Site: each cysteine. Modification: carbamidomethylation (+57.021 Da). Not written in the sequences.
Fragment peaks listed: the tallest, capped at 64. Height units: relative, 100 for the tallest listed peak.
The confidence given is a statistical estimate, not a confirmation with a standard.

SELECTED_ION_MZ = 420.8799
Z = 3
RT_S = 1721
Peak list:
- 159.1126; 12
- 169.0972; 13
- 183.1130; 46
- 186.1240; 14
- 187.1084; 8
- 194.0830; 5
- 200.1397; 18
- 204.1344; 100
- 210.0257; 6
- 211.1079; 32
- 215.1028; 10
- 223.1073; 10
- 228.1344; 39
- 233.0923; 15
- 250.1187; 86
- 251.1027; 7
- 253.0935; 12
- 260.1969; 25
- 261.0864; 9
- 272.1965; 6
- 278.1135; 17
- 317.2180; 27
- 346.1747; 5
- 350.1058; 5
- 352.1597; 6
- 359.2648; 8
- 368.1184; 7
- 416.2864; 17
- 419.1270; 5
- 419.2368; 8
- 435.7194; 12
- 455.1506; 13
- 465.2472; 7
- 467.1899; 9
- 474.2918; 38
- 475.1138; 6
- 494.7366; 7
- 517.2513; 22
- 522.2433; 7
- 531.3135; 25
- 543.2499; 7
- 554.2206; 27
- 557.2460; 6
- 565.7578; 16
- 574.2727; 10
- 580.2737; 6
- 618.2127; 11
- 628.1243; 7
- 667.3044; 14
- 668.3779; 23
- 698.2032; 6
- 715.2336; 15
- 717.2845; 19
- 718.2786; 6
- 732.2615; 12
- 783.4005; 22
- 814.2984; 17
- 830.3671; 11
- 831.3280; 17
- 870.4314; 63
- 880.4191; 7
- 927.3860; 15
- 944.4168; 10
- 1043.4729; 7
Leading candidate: no reliable match
Measured neutral mass: 1259.618 Da

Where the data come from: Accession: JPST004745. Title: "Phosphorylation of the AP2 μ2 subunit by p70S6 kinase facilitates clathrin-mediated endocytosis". The sample was sourced from Rattus rattus. Protease used: trypsin. Acquisition: HCD on LTQ Orbitrap Elite.